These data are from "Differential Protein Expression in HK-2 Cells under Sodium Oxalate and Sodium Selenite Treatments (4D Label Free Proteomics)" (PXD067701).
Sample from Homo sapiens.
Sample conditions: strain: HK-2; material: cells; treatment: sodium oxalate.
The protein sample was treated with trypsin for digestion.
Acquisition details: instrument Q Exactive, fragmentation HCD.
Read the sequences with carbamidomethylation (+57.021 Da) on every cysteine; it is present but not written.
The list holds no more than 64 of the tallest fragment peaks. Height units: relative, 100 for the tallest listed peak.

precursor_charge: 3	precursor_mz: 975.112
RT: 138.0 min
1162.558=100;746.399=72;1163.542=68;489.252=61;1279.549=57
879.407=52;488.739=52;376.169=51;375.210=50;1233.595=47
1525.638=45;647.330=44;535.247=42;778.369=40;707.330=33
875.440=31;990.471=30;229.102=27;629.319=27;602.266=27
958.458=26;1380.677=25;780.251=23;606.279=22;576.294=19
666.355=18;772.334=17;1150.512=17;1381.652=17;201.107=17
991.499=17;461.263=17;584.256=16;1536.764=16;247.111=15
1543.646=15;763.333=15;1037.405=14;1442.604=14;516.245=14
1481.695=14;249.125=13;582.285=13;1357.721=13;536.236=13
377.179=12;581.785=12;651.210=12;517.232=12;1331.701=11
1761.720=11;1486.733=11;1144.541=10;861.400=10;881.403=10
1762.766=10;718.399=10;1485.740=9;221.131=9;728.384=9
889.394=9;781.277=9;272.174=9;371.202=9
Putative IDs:
1) PMFISAVEDCEYTFAWPTATACPMK | 0.99
Modifications: only the fixed ones
Calculated mass: 2922.2737 Da
Intensity explained: 75%
Bonds covered: 21 of 24
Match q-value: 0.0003
Source protein: Cation-independent mannose-6-phosphate receptor (IGF2R, P11717)
Position in protein: 1485-1509
Taxon: Homo sapiens
Precursor neutral mass: 2922.314 Da
Residues whose order the peaks leave open: P1-M2, P23-K25
Peak assignments:
- y10, 1162.56
- b7, 746.40
- b4, 489.25
- b11, 1279.55
- y8, 879.41
- y9++, 488.74
- b3, 376.17
- y3, 375.21
- y11, 1233.60
- b13-H2O, 1525.64
- b6, 647.33
- y4, 535.25
- y7, 778.37
- y6, 707.33
- b8, 875.44
- b9, 990.47
- b2, 229.10
- b6-H2O, 629.32
- internal PTATAC, 602.27
- y9-H2O, 958.46
- y12, 1380.68
- y5, 606.28
- b5, 576.29
- b10, 1150.51
- a2, 201.11
- a4, 461.26
- b13, 1543.65
- b12, 1442.60
- y13, 1481.70
- internal TF, 249.13
- y10++ isotope, 582.29
- y10++, 581.79
- y4-H2O, 517.23
- b15, 1761.72
- y10-H2O, 1144.54
- y8-H2O, 861.40
- a7, 718.40
- internal TF-CO, 221.13
- b7-H2O, 728.38